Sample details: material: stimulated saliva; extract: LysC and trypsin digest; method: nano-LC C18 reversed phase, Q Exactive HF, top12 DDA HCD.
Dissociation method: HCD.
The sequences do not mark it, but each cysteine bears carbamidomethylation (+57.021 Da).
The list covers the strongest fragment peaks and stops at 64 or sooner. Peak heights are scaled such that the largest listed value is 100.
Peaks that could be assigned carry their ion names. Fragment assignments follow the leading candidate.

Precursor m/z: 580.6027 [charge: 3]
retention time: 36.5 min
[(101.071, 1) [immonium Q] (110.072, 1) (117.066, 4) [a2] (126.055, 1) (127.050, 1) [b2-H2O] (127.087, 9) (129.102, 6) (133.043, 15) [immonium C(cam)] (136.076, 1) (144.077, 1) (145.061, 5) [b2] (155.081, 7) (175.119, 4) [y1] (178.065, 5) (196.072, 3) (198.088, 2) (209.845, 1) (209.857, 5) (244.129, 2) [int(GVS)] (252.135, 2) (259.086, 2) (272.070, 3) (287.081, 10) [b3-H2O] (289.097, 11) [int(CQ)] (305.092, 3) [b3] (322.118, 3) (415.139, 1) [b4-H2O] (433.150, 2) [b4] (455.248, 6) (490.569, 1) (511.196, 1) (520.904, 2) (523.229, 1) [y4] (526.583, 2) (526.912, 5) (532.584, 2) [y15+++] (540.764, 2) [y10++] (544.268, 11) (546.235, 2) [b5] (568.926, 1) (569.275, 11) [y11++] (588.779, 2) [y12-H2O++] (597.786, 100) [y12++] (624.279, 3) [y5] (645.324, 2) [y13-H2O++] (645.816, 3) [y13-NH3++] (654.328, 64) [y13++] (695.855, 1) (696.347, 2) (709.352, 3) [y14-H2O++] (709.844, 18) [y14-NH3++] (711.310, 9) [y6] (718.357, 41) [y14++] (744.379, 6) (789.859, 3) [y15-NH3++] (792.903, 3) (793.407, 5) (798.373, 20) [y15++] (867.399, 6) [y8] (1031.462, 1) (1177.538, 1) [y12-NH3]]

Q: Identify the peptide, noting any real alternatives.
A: GSCQLGGGRGVSTCSTR
Est. probability: 99%